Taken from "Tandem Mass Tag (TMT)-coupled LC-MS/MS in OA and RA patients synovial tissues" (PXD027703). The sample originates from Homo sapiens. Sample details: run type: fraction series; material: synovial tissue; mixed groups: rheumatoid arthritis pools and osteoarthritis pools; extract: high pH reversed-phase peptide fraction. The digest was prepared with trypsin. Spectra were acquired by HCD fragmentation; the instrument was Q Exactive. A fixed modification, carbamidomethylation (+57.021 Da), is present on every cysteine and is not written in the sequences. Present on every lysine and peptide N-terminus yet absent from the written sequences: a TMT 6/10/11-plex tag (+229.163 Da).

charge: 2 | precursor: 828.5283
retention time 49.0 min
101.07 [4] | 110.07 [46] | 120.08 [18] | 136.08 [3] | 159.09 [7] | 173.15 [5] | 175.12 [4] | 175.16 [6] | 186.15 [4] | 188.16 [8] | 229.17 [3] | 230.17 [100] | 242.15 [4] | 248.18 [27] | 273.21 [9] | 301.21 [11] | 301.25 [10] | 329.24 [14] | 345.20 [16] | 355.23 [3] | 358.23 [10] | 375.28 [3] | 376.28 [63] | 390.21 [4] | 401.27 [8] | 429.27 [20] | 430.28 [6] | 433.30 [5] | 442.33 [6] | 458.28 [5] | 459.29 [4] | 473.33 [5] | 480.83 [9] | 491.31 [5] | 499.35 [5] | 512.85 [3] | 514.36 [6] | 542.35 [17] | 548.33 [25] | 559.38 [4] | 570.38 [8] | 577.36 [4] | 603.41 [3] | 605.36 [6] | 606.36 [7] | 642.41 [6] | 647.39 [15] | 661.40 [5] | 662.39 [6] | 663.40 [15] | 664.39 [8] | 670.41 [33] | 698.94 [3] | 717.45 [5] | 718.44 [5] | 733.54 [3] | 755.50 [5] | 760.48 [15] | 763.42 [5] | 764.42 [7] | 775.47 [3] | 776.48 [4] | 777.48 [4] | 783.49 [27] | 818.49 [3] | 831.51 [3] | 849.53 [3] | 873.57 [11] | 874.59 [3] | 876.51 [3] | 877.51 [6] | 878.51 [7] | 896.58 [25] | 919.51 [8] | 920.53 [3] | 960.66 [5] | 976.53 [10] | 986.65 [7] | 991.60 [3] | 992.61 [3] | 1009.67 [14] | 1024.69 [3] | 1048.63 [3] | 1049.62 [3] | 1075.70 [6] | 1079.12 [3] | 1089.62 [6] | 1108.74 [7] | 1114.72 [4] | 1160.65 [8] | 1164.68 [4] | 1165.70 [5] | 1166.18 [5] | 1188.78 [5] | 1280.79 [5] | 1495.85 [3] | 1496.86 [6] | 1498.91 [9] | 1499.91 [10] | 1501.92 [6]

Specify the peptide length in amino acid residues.
It contains 12 residues.

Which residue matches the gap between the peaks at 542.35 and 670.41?
Measured gap 128.06 versus residue mass 128.06: a match to glutamine (Q).

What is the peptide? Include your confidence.
1. AGALQLLLVGDK [near certain, 99%]

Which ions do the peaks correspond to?
101.07 = imm Q, 230.17 = tag ion, 242.15 = int GAL, 273.21 = a(1)+, 301.21 = b(1)+, 355.23 = int LQL, 358.23 = b(2)+, 376.28 = y(1)+, 401.27 = a(3)+, 429.27 = b(3)+, 491.31 = y(2)+, 514.36 = a(4)+, 542.35 = b(4)+, 548.33 = y(3)+, 642.41 = a(5)+, 647.39 = y(4)+, 670.41 = b(5)+, 755.50 = a(6)+, 760.48 = y(5)+, 783.49 = b(6)+, 873.57 = y(6)+, 896.58 = b(7)+, 986.65 = y(7)+, 1009.67 = b(8)+, 1108.74 = b(9)+, 1114.72 = y(8)+, 1280.79 = b(11)+

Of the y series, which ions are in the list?
y1, y2, y3, y4, y5, y6, y7 and y8.

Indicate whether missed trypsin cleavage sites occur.
None.

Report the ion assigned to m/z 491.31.
The ion y(2)+ gives the peak at m/z 491.31; it corresponds to the last 2 residues (DK), charge 1+.

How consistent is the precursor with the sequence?
Error +2.0 ppm vs. calculated m/z 828.5266.